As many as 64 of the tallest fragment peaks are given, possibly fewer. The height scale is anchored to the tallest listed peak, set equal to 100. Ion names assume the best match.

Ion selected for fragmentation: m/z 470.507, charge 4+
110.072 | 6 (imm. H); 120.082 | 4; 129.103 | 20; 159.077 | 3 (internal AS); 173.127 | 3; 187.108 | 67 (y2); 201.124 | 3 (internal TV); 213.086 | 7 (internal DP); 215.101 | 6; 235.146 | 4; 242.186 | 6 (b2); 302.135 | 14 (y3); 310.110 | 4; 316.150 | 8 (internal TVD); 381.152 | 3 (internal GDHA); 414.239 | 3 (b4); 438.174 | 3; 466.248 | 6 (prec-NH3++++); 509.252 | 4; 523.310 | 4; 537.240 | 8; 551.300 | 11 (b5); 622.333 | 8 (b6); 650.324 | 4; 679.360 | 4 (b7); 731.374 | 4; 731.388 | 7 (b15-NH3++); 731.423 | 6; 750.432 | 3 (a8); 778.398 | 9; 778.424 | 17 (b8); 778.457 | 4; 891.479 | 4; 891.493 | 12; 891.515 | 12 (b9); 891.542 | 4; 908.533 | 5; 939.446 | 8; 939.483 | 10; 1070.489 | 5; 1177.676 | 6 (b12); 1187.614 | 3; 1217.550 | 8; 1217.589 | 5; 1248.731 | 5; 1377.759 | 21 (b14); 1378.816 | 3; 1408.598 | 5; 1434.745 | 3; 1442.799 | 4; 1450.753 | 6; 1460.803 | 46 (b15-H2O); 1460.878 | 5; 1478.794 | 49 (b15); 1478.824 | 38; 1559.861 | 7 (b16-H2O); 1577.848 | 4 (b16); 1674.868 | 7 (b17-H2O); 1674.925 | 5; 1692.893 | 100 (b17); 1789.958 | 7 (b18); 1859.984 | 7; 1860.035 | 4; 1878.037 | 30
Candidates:
1. LKGDHAGVLKASAETVDPA (98%)
Modifications: none
Molecular formula: C81H135N23O28
Calculated monoisotopic mass: 1877.9847 Da
Bond coverage: 13 of 18
Protein: Fascin (FSCN1, Q16658)
Stretches of unproven order: L1-K2, G3-D4, K10-S12, A13-E14

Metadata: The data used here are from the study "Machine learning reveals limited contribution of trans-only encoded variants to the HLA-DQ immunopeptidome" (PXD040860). The specimen is from Homo sapiens. Sample details: run type: fraction series; strain: IHW09090; material: HLA-homozygous B lymphoblastoid cells; medium: RPMI with 15% fetal bovine serum and sodium pyruvate; extract: HLA-DQ-bound peptides (SPVL3 antibody affinity eluate); fraction: RP-HPLC fraction 18. Keep in mind that nobody digested this sample with a protease before measuring it. Instrument of acquisition: TripleTOF 5600.